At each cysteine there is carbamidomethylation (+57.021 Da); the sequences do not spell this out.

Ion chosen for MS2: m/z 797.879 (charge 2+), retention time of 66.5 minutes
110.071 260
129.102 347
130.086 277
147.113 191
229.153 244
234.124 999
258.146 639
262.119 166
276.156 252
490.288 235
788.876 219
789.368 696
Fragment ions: 110.071 (immonium H), 129.102 (y1-H2O), 130.086 (y1-NH3), 147.113 (y1), 234.124 (a2), 258.146 (y2-H2O), 262.119 (b2), 276.156 (y2), 490.288 (y4), 788.876 (p-H2O 2+), 789.368 (p-NH3 2+)
First choice: NFGDHYNKETLEK, 90%
Formula: C70H103N19O24
Monoisotopic mass: 1593.7423 Da
Cleavages seen: 4 of 12
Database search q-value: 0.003

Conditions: The sample comes from Caenorhabditis elegans. The study asks how C. elegans encodes a learned salt concentration, and seeks neuronal targets of the kinase PKC-1. Neuron-specific proteins were biotinylated by pan-neuronal TurboID and enriched with streptavidin. Total and phosphopeptide profiles were then compared between pkc-1 loss-of-function mutants and worms expressing gain-of-function pkc-1 pan-neuronally, in triplicate. Sample details: material: whole animals, neuronal proteins labelled by TurboID; genotype: pan-neuronal pkc-1(A160E) gain of function; pan-neuronal TurboID; time: young adult; extract: streptavidin-enriched proteins, total peptides. Proteins were proteolysed with trypsin. Data were collected with HCD fragmentation on Q Exactive HF.